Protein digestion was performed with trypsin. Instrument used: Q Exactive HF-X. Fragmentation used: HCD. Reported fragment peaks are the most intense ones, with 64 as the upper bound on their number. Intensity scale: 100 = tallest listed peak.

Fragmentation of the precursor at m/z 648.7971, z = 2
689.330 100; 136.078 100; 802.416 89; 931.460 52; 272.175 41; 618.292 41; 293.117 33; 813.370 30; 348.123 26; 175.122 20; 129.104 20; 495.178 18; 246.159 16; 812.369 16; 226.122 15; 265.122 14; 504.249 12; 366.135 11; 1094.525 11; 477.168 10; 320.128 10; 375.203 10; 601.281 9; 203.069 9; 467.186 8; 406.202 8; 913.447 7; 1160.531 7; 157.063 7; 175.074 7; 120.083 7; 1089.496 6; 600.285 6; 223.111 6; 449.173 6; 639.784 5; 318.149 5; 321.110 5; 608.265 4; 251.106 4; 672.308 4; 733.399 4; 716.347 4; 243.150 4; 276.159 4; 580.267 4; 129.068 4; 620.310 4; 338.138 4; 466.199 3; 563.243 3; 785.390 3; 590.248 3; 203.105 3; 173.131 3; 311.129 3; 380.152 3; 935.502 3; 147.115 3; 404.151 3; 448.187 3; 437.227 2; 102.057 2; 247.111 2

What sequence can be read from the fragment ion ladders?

Precursor m/z 648.7971, charge 2+, neutral mass 1295.580 Da.

The y-ion series, read from the C-terminus, with a start of 19.018 (water plus a proton):
y1 175.122: +156.104 = R
y2 246.159: +71.037 = A
y3 375.203: +129.044 = E
y4 504.249: +129.046 = E
y5 618.292: +114.043 = N
y6 689.330: +71.038 = A
y7 802.416: +113.086 = L/I
y8 931.460: +129.044 = E
y9 1094.525: +163.065 = Y
The whole peptide (MH+) lies 202.06 above the last y ion, matching a gap (could be A + M, or D + S, in either order)

In the b series, reading runs from the N-terminus and begins at a proton (1.007):
b2 203.069: +202.062 = a gap (could be A + M, or D + S, in either order)
b3 366.135: +163.066 = Y
b4 495.178: +129.043 = E
b5 608.265: +113.087 = L/I

These singly charged ions give only part of the sequence: [202.062]YELANEEAR. L is written for L/I.

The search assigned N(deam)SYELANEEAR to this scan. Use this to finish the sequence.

202.062 Da is N(deam)S, whose residues add up to 202.059.
The whole peptide comes to 1295.563 Da, against 1295.580 measured.

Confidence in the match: secure
Matched peaks:
* 689.33 = y6
* 136.08 = Imm-Y
* 802.42 = y7
* 931.46 = y8
* 618.29 = y5
* 293.12 = internal-YE
* 348.12 = b3-H2O
* 175.12 = y1
* 495.18 = b4
* 246.16 = y2
* 265.12 = internal-YE-CO
* 504.25 = y4
* 366.14 = b3
* 1094.53 = y9
* 477.17 = b4-H2O
* 375.20 = y3
* 203.07 = b2
* 467.19 = a4
* 406.20 = internal-YEL
* 913.45 = y8-H2O
* 175.07 = a2
* 600.29 = y5-H2O
* 223.11 = internal-SY-CO
* 608.27 = b5
* 251.11 = internal-SY
* 672.31 = y6-NH3
* 580.27 = a5
* 338.14 = a3
* 785.39 = y7-NH3
* 590.25 = b5-H2O
* 380.15 = internal-SYE
* 102.06 = Imm-E